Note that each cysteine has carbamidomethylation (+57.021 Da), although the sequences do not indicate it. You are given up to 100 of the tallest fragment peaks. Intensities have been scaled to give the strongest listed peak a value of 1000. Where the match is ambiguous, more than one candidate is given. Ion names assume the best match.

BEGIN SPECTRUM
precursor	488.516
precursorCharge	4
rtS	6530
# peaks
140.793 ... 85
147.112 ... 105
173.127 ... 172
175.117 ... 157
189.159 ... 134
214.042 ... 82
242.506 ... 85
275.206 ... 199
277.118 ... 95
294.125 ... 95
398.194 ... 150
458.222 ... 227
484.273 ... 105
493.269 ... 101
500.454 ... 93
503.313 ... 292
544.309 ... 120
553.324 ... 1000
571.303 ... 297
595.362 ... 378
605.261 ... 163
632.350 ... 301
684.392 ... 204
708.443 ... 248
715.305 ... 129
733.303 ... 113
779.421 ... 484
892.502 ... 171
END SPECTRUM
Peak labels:
y1: 175.12
b4: 458.22
y10-H2O 2+: 544.31
y10 2+: 553.32
y5: 595.36
b5: 605.26
y6: 708.44
b6-H2O: 715.31
b6: 733.30
Candidate sequences:
#1 QSIEM[+15.9949]QLPGDKIGLHLR: 0.90
Elemental formula: C84H143N25O26S; Calculated monoisotopic mass: 1950.0357 Da; Intensity explained: 44%; Bonds covered: 7 of 16; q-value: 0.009

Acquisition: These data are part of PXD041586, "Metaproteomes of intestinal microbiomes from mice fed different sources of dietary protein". Conditions of this sample: strain: C57BL/6J; material: feces; treatment: 20% casein protein diet. The digesting enzyme was trypsin. Acquisition details: instrument Q Exactive HF, fragmentation HCD.